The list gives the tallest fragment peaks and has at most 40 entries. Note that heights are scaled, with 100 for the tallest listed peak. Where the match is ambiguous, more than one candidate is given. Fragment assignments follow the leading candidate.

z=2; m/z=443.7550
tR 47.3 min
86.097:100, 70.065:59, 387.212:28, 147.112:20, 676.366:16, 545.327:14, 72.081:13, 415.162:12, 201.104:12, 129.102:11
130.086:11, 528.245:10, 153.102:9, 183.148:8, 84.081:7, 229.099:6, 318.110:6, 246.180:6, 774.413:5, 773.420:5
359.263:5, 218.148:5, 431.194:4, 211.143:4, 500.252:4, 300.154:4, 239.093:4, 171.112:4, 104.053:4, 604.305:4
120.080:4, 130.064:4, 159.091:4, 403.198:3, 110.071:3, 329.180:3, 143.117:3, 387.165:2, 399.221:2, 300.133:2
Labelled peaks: 70.065 = Imm-P, 72.081 = Imm-V, 84.081 = Imm-K-NH3, 86.097 = Imm-L/I, 104.053 = Imm-M, 129.102 = y1-H2O, 130.086 = y1-NH3, 147.112 = y1, 183.148 = a2, 201.104 = internal PM-CO, 211.143 = b2, 229.099 = internal PM, 246.180 = y2, 300.154 = internal ADL, 318.110 = internal MAD, 359.263 = y3, 387.212 = y7²⁺, 399.221 = internal ADLV, 415.162 = internal PMAD, 431.194 = internal MADL, 500.252 = a5, 528.245 = b5, 545.327 = y5, 676.366 = y6, 773.420 = y7
What it could be:
- LPMADLVK (confident, 99%)
Modifications: none
Protein match: Trigger factor (tig, A0A0K2G6S9)
Precursor neutral mass: 885.495 Da
Order not fixed by the main ion series: A4-D5

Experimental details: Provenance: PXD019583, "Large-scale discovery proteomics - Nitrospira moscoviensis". The sample analysed here came from Nitrospira moscoviensis. Sample details: run type: fraction series; strain: M-1; genome: NZ_CP011801.1; material: cells; medium: NOB mineral salts medium with nitrite; setting: membrane bioreactor, steady state; extract: soluble protein fraction, high pH reversed-phase fractionated; fraction: high pH fraction 5. The peptides come from proteins digested with trypsin. The mass spectrometer used for acquisition was Q Exactive.